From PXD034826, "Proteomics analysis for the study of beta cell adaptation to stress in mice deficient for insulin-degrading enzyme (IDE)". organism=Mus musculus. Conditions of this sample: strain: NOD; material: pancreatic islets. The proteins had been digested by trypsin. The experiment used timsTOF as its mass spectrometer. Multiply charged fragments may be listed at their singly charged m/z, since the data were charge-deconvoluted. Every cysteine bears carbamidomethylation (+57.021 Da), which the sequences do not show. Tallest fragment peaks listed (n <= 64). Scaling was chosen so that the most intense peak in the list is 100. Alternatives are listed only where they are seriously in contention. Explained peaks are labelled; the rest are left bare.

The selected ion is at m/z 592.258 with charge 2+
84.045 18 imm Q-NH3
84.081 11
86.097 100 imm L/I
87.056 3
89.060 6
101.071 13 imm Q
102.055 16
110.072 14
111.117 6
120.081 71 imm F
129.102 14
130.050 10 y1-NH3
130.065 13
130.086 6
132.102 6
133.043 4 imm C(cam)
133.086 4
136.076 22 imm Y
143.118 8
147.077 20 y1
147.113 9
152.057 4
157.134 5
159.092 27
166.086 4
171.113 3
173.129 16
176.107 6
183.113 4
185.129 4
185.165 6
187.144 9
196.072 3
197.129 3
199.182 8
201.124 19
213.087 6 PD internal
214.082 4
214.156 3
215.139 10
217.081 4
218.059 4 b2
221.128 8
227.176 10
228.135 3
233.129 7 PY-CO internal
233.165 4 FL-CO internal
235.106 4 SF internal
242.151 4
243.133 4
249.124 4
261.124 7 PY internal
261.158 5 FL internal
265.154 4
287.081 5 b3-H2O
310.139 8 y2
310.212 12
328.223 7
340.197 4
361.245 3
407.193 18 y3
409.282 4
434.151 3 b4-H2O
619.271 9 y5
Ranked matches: {"GCSFLPDPYQ": 0.70, "something else": 0.30}
Neutral mass: 1182.501 Da